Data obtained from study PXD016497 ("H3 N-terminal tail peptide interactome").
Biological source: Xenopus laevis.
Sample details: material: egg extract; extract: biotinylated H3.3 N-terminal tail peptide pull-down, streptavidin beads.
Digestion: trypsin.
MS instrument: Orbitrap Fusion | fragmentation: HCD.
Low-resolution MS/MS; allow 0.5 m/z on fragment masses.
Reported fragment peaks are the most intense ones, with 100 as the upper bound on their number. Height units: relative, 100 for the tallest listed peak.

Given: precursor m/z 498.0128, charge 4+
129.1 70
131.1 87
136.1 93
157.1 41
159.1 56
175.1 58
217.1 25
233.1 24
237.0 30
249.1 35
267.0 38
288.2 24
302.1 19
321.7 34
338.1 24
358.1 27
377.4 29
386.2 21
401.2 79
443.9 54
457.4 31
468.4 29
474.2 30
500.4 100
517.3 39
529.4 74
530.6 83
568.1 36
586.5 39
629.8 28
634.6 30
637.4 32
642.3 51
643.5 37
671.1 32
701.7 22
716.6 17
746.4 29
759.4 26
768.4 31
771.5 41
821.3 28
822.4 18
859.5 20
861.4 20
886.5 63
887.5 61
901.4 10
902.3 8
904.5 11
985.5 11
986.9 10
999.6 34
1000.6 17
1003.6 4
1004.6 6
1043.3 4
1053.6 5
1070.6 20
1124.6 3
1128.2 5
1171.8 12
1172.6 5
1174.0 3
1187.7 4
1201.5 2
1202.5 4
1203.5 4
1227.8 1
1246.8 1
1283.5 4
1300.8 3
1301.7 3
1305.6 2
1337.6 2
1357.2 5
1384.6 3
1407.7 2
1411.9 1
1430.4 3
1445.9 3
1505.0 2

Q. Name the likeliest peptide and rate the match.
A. SAEHYTETALDEIKLLR [99%]

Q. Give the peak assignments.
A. 131.1 is a2, 136.1 is imm Y, 157.1 is y1-H2O, 159.1 is b2, 175.1 is y1, 288.2 is y2, 321.7 is y5++, 386.2 is y6++, 401.2 is y3, 443.9 is y7++, 500.4 is y8++, 529.4 is y4, 530.6 is b14+++, 568.1 is y14+++ or b15+++, 586.5 is y10++, 642.3 is y5, 701.7 is y12++, 771.5 is y6, 886.5 is y7, 901.4 is b8-H2O, 999.6 is y8, 1000.6 is y8 iso1, 1053.6 is y9-NH3, 1070.6 is y9, 1171.8 is y10, 1300.8 is y11

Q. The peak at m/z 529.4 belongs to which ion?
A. At m/z 529.4: y4, corresponding to the last 4 residues (KLLR), charge 1+.

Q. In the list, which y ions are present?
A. y1, y2, y3, y4, y5, y6, y7, y8, y9, y10, y11 and y12.

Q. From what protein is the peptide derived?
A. non-specific serine/threonine protein kinase (srpk1.S, A0A8J1MBC9), residues 119 to 135; it is shared, with other genes numbering 1.